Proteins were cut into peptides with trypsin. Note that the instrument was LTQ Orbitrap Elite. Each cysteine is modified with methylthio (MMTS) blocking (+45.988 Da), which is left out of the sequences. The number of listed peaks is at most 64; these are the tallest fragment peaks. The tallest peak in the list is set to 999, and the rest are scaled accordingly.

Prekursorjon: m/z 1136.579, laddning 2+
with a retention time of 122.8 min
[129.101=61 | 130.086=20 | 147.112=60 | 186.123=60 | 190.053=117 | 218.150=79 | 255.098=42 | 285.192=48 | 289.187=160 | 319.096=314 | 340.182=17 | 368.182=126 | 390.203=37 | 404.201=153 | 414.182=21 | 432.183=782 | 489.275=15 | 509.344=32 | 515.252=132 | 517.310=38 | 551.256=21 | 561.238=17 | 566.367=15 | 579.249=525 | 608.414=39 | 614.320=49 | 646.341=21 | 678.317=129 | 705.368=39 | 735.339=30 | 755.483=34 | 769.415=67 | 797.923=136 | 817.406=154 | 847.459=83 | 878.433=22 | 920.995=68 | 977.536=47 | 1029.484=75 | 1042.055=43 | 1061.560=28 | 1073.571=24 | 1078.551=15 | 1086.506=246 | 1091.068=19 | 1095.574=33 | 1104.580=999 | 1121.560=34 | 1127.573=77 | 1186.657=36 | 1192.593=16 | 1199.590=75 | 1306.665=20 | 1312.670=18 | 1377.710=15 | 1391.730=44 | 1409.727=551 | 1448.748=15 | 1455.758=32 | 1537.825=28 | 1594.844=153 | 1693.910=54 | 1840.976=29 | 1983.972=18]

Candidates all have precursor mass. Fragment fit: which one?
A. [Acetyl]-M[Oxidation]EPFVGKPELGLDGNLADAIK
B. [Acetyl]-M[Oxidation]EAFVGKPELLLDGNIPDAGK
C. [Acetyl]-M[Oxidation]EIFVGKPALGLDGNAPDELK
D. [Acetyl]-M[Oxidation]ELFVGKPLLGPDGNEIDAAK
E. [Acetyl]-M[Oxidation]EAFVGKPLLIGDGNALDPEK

D, i.e. [Acetyl]-M[Oxidation]ELFVGKPLLGPDGNEIDAAK. Number of matched b and y ions: 6 for A, 6 for B, 20 for C, 33 for D and 5 for E.

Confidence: 99%
Matched peaks: y1 +K at 147.112; y2 +A at 218.150; y3 +A at 289.187; y6 +EID at 646.341; y8 +GN at 817.406; y10 +PD at 1029.484; y10(2+) at 515.252; y11 +G at 1086.506; y12 +L at 1199.590; y13 +L at 1312.670; y14 +P at 1409.727; y14(2+) at 705.368; y15 +K at 1537.825; y15(2+) at 769.415; y16 +G at 1594.844; y16(2+) at 797.923; y17 +V at 1693.910; y17(2+) at 847.459; y18 +F at 1840.976; y18(2+) at 920.995; y19(2+) +L at 977.536; y20(2+) +E at 1042.055; b1 +[Acetyl]-M[Oxidation] at 190.053; b2 +E at 319.096; b3 +L at 432.183; b4 +F at 579.249; b5 +V at 678.317; b6 +G at 735.339; b9 +KPL at 1073.571; b10 +L at 1186.657; b13 +GPD at 1455.758; b16(2+) +GNE at 878.433; b18 +ID at 1983.972; y1-18 at 129.101; y1-17 at 130.086; b2-64 at 255.098; b3-64 at 368.182; b4-18 at 561.238; b5-64 at 614.320; a4 at 551.256; parent-64(2+) at 1104.580; parent-18(2+) at 1127.573; internal GK at 186.123; internal VGK at 285.192; internal ELF at 390.203; internal ELFV at 489.275